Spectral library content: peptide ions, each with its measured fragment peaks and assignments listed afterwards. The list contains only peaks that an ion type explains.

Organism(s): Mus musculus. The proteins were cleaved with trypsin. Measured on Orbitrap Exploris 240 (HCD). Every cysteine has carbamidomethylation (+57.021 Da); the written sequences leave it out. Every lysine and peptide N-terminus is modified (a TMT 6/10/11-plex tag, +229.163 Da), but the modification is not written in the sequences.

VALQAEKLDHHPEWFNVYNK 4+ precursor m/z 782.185
[110.071,100] H immonium
[120.081,18] F immonium
[136.076,15] Y immonium
[159.091,9] W immonium
[199.107,10] int(PE-CO)
[227.102,14] int(PE)
[230.170,60] intact tag
[329.239,11] b(1)
[376.275,41] y(1)
[400.276,9] b(2)
[490.318,20] y(2)
[653.381,43] y(3)
[713.936,82] b(9)²⁺
[752.452,15] y(4)
[792.094,9] b(16)³⁺
[850.995,19] b(11)²⁺
[866.493,18] y(5)
[1013.562,13] y(6)
Posterior probability: 0.95

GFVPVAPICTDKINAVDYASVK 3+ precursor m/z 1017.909
[120.080,10] F immonium
[136.075,9] Y immonium
[230.169,62] intact tag
[268.165,9] int(PVA)
[287.191,16] b(1)
[376.275,52] y(1)
[406.265,26] a(2)
[434.259,75] b(2)
[475.343,11] y(2)
[505.333,36] a(3)
[533.328,100] b(3)
[562.375,23] y(3)
[633.414,12] y(4)
[701.453,10] a(5)
[729.448,27] b(5)
[796.476,31] y(5)
[800.486,34] b(6)
[833.497,25] y(11)²⁺
[872.494,13] b(12)²⁺
[911.502,16] y(6)
[1012.569,7] b(15)-H2O²⁺
[1021.558,7] y(14)²⁺
[1081.608,8] y(8)
[1126.621,20] y(16)²⁺
[1162.141,13] y(17)²⁺
[1195.651,18] y(9)
[1211.665,8] y(18)²⁺
[1260.200,23] y(19)²⁺
[1308.732,7] y(10)
[1309.739,8] y(20)²⁺
[1386.728,8] b(11)
Posterior probability: 0.99

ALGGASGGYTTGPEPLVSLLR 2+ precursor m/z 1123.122
[136.076,14] Y immonium
[175.119,59] y(1)
[183.149,11] int(PL-CO)
[211.144,14] int(PL)
[230.170,92] intact tag
[273.212,45] a(1)
[301.207,100] b(1)
[386.296,23] a(2)
[414.291,58] b(2)
[471.314,29] b(3)
[488.319,20] y(4)
[528.334,36] b(4)
[571.377,24] a(5)
[599.371,44] b(5)
[686.403,31] b(6)
[743.425,15] b(7)
[797.524,100] y(7)
[800.445,28] b(8)
[935.514,19] a(9)
[963.509,31] b(9)
[1023.618,21] y(9)
[1064.553,24] b(10)
[1080.641,30] y(10)
[1114.117,12] precursor-H2O²⁺
[1114.618,36] precursor-NH3²⁺
[1165.604,17] b(11)
[1181.690,24] y(11)
[1222.625,24] b(12)
[1282.735,21] y(12)
[1448.722,34] b(14)
[1559.843,21] y(15)
[1646.873,24] y(16)
[1831.955,25] y(19)
[1832.956,33] y(19)+i
[1945.041,14] y(20)
Posterior probability: 0.99